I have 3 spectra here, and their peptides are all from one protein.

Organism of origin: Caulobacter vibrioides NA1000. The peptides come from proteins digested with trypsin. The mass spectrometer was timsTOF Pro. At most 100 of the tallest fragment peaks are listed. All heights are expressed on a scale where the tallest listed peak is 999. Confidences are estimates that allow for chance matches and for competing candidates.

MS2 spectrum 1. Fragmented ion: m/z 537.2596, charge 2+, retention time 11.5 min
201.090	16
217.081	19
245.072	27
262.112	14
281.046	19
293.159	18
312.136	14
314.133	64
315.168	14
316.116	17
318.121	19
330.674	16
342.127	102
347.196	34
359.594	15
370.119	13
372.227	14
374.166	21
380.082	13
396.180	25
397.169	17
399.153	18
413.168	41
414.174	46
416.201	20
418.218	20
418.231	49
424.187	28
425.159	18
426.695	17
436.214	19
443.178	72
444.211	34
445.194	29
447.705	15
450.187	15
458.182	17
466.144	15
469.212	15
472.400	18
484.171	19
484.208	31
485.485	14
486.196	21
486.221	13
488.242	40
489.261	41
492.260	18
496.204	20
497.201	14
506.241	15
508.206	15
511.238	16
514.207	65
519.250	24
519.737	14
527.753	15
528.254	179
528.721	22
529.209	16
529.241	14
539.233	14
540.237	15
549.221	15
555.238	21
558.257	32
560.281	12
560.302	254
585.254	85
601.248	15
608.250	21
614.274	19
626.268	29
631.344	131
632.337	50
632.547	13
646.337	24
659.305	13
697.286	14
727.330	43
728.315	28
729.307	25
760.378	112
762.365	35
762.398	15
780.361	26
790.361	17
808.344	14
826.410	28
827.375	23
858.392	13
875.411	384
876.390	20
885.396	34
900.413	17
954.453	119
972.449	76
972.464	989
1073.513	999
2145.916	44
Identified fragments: 1073.513 is parent, 972.464 is y10, 875.411 is y9, 560.302 is y6, 528.254 is parent-H2O++, 631.344 is y7, 954.453 is y10-H2O, 760.378 is y8, 342.127 is int. PDE, 585.254 is b6, 443.178 is b4, 514.207 is b5, 314.133 is b3, 418.231 is y4, 727.330 is b8, 413.168 is int. PDEA, 489.261 is y5, 347.196 is y3, 484.208 is int. PDEAA, 780.361 is b9-H2O, 555.238 is int. PDEAAA, 496.204 is b5-H2O, 425.159 is b4-H2O, 316.116 is int. DEA, 858.392 is y9-NH3, 486.221 is a5
Match: TPDEAAAAAEK
Probability: 0.99

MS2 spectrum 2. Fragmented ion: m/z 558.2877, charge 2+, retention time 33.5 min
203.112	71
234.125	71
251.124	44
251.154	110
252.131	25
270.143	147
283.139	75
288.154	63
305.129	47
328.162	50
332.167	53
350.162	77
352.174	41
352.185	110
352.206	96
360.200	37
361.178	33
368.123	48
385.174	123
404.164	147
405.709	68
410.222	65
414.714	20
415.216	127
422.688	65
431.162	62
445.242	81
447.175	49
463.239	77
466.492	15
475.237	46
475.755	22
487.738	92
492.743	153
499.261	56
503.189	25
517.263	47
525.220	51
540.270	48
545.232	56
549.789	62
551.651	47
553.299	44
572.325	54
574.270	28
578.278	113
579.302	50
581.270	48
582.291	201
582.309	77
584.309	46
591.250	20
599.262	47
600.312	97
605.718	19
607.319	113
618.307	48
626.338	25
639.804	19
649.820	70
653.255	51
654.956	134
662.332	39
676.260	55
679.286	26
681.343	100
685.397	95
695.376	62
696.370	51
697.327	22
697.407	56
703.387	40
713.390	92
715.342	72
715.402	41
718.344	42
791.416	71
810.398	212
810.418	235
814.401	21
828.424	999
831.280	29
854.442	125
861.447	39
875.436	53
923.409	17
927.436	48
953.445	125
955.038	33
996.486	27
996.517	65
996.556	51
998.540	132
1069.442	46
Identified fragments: 828.424 is b7, 810.418 is b7-H2O, 492.743 is y9-H2O++, 270.143 is y3-H2O, 385.174 is y4-H2O, 251.154 is b2, 600.312 is b5, 685.397 is a6, 713.390 is b6, 463.239 is b8++, 582.309 is b5-H2O, 405.709 is b7-H2O++, 996.517 is b9, 288.154 is y3, 695.376 is b6-H2O, 499.261 is b4, 414.714 is b7++
Match: IHTFTIDPAT
Probability: 0.99

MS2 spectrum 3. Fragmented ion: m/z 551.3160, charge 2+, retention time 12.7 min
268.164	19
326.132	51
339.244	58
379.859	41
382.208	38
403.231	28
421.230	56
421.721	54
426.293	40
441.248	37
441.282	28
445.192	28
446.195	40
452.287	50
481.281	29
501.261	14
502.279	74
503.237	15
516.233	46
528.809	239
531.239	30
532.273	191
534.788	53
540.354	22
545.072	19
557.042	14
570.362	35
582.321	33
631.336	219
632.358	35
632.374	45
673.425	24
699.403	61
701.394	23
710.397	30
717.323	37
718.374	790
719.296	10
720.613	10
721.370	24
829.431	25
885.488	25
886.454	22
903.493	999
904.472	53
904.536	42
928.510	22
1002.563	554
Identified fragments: 903.493 is y7, 718.374 is y6, 1002.563 is y8, 631.336 is y5, 532.273 is y4, 699.403 is b6, 570.362 is b5, 403.231 is y3, 445.192 is int. SVEE, 885.488 is y7-H2O
Match: VVK[+57.0215]SVEEVR
Probability: 0.90

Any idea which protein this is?
Succinate--CoA ligase [ADP-forming] subunit beta (sucC, B8GYZ1).

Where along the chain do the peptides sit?
TPDEAAAAAEK (27-37), VVKSVEEVR (72-80), IHTFTIDPAT (154-163).

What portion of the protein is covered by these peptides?
Of 399 residues, they cover 30 (8%).